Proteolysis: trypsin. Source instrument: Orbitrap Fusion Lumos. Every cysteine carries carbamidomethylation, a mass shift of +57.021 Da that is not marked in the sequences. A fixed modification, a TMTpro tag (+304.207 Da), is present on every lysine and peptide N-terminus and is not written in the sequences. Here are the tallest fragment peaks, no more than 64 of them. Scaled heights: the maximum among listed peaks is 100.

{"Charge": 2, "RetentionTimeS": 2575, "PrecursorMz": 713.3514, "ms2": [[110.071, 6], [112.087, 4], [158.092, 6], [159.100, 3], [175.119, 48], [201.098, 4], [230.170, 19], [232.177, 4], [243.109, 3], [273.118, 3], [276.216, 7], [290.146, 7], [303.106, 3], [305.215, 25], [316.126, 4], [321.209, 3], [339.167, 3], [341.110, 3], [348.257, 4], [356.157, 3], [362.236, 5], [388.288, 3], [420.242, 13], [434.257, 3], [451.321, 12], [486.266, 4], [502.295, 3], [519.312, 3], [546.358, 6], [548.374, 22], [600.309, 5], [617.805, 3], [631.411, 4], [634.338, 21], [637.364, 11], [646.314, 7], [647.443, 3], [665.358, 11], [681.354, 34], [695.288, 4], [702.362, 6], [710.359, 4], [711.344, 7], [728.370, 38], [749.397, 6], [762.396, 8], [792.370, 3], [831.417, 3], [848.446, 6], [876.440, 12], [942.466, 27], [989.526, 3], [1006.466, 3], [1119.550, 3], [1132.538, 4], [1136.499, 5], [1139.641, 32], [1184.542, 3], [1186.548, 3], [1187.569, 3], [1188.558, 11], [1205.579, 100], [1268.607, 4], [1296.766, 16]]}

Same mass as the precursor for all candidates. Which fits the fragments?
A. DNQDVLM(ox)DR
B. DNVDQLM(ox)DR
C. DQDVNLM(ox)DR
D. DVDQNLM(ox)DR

Answer D: DVDQNLM(ox)DR. Matching b and y ions: 6 for A, 6 for B, 7 for C and 10 for D.

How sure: secure
Fragment matches: imm R-NH3 (112.087) | y1-NH3 (158.092) | y1 (175.119) | y2-NH3 (273.118) | y2 (290.146) | cleaved tag (305.215) | b1 (420.242) | y4-CH4SO (486.266) | b2 (519.312) | y5-CH4SO (600.309) | b3 (634.338) | precursor-CH4SO++ (681.354) | y6-CH4SO (728.370) | b4 (762.396) | y6 (792.370) | a5 (848.446) | b5 (876.440) | y8-CH4SO (942.466) | b6 (989.526) | y8 (1006.466)